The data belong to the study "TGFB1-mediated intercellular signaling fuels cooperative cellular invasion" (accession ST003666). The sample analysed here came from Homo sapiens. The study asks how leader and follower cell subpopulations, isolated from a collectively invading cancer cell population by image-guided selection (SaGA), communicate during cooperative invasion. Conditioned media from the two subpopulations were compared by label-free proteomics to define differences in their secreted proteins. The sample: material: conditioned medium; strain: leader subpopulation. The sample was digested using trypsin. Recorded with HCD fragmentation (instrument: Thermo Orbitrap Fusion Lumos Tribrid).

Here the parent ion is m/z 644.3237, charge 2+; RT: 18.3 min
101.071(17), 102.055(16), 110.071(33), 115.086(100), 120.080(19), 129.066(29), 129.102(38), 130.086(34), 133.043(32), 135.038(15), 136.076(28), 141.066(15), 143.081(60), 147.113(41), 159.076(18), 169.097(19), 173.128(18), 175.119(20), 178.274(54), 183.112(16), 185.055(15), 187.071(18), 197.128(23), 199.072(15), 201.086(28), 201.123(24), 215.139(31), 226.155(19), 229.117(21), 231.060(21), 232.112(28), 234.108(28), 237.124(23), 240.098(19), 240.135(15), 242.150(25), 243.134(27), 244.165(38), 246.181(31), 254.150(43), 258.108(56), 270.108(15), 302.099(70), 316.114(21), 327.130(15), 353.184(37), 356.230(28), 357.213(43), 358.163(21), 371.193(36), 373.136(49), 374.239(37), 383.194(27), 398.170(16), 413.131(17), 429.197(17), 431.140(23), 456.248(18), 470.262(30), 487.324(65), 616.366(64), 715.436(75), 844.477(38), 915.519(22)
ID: AADDAEVEIQVK, 99%
Modifications: none; Calculated mass: 1286.6354 Da; Precursor mass error: -2.0 ppm; Measured neutral mass: 1286.633 Da
Fragment ions:
y1: 147.113
y2: 246.181
y3: 374.239
y4: 487.324
y5: 616.366
y6: 715.436
y7: 844.477
y8: 915.519
b2: 143.081
b3: 258.108
b4: 373.136
y1-H2O: 129.102
y1-NH3: 130.086
y3-H2O: 356.230
y3-NH3: 357.213
b3-H2O: 240.098
a2: 115.086
int(ADD): 302.099
int(DAE): 316.114
int(EIQ-H2O): 353.184
int(EVE): 358.163
int(EIQ): 371.193
int(AEVE): 429.197
int(DDAE): 431.140
int(VEIQ): 470.262
imm Q: 101.071
imm E: 102.055